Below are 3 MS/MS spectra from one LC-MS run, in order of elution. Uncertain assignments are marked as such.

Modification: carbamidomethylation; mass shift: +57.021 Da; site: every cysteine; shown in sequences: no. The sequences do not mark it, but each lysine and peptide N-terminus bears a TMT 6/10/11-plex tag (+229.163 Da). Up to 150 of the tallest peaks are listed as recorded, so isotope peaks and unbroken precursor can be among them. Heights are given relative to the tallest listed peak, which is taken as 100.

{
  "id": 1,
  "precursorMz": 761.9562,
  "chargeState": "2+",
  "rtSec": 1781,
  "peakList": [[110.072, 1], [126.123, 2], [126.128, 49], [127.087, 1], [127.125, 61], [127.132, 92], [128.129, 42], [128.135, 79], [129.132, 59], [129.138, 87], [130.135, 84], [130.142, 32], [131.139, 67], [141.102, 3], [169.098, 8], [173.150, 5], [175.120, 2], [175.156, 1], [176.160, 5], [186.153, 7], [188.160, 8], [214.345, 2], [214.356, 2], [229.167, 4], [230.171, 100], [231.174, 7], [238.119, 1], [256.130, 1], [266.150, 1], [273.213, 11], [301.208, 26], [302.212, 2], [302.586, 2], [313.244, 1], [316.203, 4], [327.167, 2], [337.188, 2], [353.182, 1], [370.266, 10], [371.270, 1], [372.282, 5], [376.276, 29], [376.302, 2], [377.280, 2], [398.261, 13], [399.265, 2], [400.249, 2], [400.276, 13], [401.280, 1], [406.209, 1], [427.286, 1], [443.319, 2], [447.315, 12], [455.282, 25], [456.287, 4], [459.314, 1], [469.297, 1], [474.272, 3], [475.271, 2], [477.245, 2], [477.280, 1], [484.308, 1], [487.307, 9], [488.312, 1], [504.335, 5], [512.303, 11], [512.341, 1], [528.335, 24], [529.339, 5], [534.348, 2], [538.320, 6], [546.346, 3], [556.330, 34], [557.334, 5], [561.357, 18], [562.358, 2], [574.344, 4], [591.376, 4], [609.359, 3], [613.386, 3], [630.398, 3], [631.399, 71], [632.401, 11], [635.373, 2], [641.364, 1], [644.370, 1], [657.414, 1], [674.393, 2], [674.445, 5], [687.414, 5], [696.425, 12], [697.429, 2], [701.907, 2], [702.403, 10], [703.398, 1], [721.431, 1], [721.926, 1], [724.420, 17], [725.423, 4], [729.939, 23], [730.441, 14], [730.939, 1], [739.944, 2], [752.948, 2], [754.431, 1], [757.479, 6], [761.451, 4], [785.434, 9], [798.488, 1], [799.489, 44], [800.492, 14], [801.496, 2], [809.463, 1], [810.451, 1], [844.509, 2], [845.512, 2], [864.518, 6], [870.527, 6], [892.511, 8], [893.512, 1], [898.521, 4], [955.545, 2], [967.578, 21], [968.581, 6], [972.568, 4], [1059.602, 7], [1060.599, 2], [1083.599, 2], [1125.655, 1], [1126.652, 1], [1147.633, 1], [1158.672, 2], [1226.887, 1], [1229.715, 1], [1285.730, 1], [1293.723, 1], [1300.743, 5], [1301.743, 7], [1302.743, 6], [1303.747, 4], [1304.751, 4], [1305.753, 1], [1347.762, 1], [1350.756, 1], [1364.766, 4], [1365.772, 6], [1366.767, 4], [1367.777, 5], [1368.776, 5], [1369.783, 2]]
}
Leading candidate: no peptide assigned
Several fragments fit a peptide of similar m/z: AVSSQM(+15.99)IGQK, 2+, precursor 761.94. Ions: y1 (376.276), b2 (400.276), b3 (487.307), y2 (504.335), y3 (561.357), b4 (574.344), y4 (674.445), b5 (702.403)

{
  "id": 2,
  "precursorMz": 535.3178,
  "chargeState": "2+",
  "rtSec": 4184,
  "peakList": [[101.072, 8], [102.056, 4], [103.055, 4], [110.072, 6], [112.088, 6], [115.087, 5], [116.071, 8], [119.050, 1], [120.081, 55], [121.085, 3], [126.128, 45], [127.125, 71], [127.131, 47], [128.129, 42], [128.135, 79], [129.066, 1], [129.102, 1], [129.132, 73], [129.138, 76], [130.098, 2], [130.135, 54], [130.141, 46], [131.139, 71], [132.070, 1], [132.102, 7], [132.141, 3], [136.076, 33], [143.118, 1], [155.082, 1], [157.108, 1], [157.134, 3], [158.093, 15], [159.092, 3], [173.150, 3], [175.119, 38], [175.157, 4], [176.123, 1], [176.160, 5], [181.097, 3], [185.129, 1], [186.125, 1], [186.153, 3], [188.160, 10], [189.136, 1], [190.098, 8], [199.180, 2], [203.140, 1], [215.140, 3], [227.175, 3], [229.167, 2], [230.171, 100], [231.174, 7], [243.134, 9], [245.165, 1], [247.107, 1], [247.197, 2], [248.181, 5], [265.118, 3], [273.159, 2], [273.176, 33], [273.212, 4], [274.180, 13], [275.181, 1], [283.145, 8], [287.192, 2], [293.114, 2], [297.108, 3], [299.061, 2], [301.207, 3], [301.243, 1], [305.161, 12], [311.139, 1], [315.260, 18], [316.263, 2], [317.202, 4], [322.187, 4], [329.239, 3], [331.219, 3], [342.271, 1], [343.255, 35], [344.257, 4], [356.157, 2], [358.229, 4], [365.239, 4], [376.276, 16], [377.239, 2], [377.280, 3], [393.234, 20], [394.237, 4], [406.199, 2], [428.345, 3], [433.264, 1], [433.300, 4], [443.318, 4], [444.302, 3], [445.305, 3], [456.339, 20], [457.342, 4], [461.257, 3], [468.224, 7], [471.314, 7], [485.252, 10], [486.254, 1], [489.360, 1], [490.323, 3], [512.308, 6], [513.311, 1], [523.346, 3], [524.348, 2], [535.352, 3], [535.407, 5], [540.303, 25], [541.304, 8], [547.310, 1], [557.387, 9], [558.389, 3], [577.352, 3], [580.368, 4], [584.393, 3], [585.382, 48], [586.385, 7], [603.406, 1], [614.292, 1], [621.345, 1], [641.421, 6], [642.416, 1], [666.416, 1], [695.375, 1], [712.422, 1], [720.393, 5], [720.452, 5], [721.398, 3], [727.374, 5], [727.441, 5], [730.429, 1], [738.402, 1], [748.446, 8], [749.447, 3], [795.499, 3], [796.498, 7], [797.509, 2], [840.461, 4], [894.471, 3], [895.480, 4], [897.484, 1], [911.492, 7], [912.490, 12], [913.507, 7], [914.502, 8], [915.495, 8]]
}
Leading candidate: unidentified

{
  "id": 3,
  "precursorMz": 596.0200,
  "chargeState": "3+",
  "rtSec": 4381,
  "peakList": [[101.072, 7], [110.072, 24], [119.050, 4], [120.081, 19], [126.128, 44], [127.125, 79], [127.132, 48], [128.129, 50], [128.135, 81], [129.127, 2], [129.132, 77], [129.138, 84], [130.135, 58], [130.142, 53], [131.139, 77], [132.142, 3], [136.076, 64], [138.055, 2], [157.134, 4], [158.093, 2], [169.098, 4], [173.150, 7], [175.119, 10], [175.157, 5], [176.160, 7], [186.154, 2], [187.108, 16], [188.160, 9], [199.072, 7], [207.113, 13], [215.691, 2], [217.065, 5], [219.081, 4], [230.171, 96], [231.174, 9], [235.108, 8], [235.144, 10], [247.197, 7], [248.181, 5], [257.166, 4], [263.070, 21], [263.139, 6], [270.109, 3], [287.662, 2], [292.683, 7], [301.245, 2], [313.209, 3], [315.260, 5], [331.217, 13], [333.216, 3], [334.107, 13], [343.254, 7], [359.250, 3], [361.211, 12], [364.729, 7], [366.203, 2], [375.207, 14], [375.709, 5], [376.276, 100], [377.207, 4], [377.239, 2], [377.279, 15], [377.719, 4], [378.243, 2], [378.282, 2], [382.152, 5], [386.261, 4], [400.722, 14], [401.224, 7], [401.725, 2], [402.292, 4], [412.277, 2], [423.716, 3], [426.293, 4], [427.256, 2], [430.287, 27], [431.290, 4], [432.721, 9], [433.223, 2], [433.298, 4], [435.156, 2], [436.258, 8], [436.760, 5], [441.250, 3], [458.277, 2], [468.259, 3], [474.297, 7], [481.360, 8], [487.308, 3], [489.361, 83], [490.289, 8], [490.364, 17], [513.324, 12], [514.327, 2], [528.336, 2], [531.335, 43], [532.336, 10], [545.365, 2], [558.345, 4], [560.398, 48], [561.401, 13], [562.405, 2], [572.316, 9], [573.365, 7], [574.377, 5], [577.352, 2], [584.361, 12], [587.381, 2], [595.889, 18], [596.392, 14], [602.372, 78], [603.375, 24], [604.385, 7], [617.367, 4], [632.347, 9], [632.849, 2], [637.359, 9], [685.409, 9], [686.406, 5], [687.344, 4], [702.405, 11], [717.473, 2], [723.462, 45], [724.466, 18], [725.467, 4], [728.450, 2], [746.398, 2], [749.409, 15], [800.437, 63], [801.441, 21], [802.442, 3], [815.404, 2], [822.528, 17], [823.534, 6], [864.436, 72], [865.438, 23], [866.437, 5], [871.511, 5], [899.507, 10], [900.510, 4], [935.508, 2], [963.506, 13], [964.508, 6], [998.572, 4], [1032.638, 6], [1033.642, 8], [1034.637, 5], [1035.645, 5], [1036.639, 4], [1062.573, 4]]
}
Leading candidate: unknown
Several fragments fit a peptide of similar m/z: TVTAM(+15.99)DVVYALK, 3+, precursor 595.68. Ions: y1 (376.276), b2 (430.287), y2 (489.361), b3 (531.335), y3 (560.398), b4 (602.372), y4 (723.462), b5 (749.409), y5 (822.528), b6 (864.436), b7 (963.506), b8 (1062.573)

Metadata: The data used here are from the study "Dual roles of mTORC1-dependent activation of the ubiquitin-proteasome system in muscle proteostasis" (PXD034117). The sample comes from Mus musculus. Proteomics of mouse muscle with chronic mTORC1 stimulation through muscle-specific Tsc1 deletion, with or without PKB/Akt stimulation, compared with controls. The study tests how mTORC1 drives ubiquitin-proteasome system stimulation and muscle atrophy. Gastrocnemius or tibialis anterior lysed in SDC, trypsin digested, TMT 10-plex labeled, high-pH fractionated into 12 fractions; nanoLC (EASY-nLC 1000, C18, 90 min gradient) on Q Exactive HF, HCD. The sample: material: skeletal muscle. Proteins were cut into peptides with trypsin. For these measurements the instrument was Q Exactive HF.